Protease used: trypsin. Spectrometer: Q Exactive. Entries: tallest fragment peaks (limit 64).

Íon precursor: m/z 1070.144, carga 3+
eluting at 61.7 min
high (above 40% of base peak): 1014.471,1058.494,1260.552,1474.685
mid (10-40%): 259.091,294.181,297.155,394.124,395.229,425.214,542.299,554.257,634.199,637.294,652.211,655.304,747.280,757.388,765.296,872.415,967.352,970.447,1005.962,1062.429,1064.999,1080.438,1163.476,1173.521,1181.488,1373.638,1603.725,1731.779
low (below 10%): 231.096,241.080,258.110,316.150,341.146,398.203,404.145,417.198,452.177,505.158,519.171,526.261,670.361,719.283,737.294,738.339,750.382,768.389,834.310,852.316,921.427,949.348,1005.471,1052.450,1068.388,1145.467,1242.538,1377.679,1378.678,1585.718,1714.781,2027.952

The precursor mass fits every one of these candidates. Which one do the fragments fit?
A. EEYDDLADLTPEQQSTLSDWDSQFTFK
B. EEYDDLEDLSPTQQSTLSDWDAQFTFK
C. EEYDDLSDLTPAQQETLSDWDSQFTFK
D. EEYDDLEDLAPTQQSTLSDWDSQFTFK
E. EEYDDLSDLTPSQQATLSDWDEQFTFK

Chosen: C (EEYDDLSDLTPAQQETLSDWDSQFTFK).

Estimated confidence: 99%
Annotation:
231.096 a_2
241.080 b_2-H2O
258.110 internal-QE
259.091 b_2
294.181 y_2
297.155 internal-PAQ
316.150 internal-DLS
394.124 internal-YDD
395.229 y_3
398.203 internal-TPAQ
404.145 b_3-H2O
417.198 internal-SDLT
425.214 internal-PAQQ
519.171 b_4-H2O
542.299 y_4
554.257 internal-PAQQE
634.199 b_5-H2O
652.211 b_5
655.304 internal-PAQQET
670.361 y_5
737.294 a_6
747.280 b_6-H2O
757.388 y_6
765.296 b_6
834.310 b_7-H2O
872.415 y_7
921.427 y_15-H2O^2
949.348 b_8-H2O
967.352 b_8
1005.471 y_17-H2O^2
1005.962 y_17-NH3^2
1014.471 y_17^2
1058.494 y_8
1062.429 b_9-H2O
1064.999 y_18^2
1080.438 b_9
1163.476 b_10-H2O
1173.521 y_9
1181.488 b_10
1242.538 y_10-H2O
1260.552 y_10
1373.638 y_11
1474.685 y_12
1585.718 y_13-H2O
1603.725 y_13
1731.779 y_14